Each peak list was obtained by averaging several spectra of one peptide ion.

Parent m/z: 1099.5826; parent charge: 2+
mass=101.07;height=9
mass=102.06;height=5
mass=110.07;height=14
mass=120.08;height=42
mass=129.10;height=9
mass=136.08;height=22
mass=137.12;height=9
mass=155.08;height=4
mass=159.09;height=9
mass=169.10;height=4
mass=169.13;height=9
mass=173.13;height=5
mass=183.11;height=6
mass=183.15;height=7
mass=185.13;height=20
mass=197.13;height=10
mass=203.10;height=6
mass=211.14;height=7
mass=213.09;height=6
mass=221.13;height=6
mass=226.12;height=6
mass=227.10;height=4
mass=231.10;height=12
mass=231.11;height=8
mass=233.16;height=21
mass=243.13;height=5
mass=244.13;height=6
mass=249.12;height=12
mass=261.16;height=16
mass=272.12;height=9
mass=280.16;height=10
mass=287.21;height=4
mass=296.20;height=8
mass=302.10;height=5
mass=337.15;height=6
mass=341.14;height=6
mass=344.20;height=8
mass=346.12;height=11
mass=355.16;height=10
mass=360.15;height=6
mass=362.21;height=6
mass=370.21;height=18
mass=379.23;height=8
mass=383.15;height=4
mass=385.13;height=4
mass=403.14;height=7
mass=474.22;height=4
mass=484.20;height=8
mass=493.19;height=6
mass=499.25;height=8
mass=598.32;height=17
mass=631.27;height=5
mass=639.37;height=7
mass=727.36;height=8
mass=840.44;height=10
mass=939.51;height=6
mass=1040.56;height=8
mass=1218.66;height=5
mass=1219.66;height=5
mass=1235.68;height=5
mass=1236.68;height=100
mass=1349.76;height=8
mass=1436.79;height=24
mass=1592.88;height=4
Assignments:
102.06	E immonium
120.08	F immonium
169.13	int. PV-CO
183.15	int. IP-CO
185.13	y1
197.13	int. PV
203.10	int. TE-CO
211.14	int. IP
213.09	int. TE-H2O
221.13	int. FT-CO
226.12	int. GVS-H2O
231.10	int. TE
231.11	int. FT-H2O
233.16	a2
243.13	int. IE
244.13	int. GVS
249.12	int. FT
261.16	b2
272.12	int. DGV
302.10	int. EDG
344.20	b3-H2O
346.12	int. TED
362.21	b3
370.21	y3
403.14	int. TEDG
493.19	int. FTED
499.25	y4
598.32	y5
639.37	int. PVTVIE
727.36	y6
840.44	y7
939.51	y8
1040.56	y9
1218.66	y11-H2O
1219.66	y11-NH3
1236.68	y11
1349.76	y12
1436.79	y13
1592.88	y15
Sequence: IFTEDGVSIPVTVIEVEANR[Label:13C(6)15N(4)]
P(correct): 99%
Modifications: a heavy SILAC label on R20; Elemental formula: C91[13C]6H158N20[15N]4O33; Theoretical neutral mass: 2197.1506 Da; Intensity explained: 73%; Bonds covered: 14 of 19; Source protein: Large ribosomal subunit protein uL3 (rplC, P60438); Protein's organism: Escherichia coli

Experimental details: Origin (species): Escherichia coli. Ions fragmented via HCD.